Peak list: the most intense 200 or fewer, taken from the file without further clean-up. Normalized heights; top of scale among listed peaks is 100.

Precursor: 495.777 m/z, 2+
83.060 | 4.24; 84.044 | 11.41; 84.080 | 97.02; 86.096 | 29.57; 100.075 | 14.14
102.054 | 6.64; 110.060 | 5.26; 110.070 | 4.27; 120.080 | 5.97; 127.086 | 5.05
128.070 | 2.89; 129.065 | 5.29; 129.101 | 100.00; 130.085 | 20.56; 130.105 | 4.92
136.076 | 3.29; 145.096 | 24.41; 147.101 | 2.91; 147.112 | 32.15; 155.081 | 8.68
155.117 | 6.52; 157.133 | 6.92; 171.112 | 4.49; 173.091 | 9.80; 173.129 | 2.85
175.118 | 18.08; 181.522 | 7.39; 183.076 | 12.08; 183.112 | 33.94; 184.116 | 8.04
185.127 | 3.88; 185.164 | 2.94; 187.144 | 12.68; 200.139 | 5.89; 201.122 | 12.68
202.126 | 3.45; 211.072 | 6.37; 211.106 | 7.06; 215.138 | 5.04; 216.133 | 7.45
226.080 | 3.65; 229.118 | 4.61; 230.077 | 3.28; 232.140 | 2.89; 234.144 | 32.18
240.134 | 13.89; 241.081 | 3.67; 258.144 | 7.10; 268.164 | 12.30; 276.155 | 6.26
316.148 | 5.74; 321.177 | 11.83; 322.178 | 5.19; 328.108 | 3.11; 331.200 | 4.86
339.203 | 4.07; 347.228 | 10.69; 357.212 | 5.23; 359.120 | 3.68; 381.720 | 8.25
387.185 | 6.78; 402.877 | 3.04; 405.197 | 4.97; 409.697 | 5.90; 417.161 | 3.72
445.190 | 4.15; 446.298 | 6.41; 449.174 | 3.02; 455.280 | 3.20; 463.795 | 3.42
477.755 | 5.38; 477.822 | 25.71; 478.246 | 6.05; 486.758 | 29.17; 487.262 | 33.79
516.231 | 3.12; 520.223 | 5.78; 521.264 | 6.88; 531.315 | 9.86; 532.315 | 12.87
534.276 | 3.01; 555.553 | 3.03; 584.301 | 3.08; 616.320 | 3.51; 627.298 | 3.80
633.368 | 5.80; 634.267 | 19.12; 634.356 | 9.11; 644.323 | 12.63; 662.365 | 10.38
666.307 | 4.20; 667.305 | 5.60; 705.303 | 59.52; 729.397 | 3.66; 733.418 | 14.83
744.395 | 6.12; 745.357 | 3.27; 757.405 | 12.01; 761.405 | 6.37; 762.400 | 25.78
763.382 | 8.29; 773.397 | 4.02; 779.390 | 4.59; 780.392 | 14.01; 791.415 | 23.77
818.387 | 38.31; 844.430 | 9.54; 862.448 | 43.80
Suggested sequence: KAESEVLSK, near certain, 99%
Modified residues: none; Calculated monoisotopic mass: 989.5393 Da; Backbone bonds with an ion: 7 of 8; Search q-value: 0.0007; Source protein: NAD(P)-binding domain-containing protein (KIW84_024032, A0A9D4YFR8)
Peak identities:
84.044,immonium E-H2O
84.080,immonium K-NH3
86.096,immonium L/I
102.054,immonium E
129.101,y1-H2O+
130.085,y1-NH3+
130.105,y1-H2O+ isotope
147.112,y1+
183.112,b2-NH3+
184.116,b2-NH3+ isotope
200.139,b2+
215.138,y4-NH3++
216.133,y2-H2O+
234.144,y2+
316.148,SEV internal
347.228,y3+
417.161,AESE internal
445.190,ESEV internal
446.298,y4+
487.262,precursor-NH3++
627.298,b6-NH3+
644.323,b6+
662.365,y6+
757.405,b7+
773.397,y7-H2O+
791.415,y7+
844.430,b8+
862.448,y8+

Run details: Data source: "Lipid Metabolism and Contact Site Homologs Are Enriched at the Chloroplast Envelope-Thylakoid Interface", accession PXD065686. The biological material was derived from Lathyrus oleraceus. Protein cleavage by trypsin. What were the spectra measured on? Orbitrap Eclipse.